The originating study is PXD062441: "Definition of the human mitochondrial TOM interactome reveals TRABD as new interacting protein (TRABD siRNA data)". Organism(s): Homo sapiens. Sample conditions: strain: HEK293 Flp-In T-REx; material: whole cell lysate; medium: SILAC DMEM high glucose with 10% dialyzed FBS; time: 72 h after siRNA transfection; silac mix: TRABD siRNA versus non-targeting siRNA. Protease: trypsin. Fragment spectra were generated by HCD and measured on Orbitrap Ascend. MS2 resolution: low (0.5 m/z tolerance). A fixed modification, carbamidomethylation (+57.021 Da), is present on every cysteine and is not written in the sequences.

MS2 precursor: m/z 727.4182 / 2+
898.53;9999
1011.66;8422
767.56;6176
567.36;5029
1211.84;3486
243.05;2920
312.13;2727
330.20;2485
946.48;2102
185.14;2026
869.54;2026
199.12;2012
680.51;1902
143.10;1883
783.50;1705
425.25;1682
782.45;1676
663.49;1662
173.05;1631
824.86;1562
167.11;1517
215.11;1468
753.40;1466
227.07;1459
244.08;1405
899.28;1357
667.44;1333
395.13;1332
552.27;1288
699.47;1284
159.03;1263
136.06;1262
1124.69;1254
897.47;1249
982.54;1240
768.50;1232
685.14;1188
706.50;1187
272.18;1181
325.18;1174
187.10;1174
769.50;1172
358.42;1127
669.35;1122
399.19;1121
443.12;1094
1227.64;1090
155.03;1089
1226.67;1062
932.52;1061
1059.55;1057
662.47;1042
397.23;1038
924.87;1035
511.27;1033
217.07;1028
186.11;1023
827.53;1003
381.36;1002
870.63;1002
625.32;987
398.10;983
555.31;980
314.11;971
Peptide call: IESILMSLPLTAR[Label:13C(6)15N(4)]
Est. probability: 0.99
PTMs: a heavy SILAC label on R13
Formula: C58[13C]6H114N12[15N]4O19S
Theoretical neutral mass: 1452.8250 Da
Cleavages seen: 8 of 12
Taxon: Homo sapiens
Marked peaks: y8 = 898.53, y9 = 1011.66, y7 = 767.56, y5 = 567.36, y11 = 1211.84, b2 = 243.05, b3-H2O = 312.13, b3 = 330.20, y1 = 185.14, b8-H2O = 869.54, y6 = 680.51, b4-H2O = 425.25, y1-H2O = 167.11, a2 = 215.11, y10 = 1124.69, y7+i = 768.50, b6-H2O = 669.35, y6-H2O = 662.47, b8-H2O+i = 870.63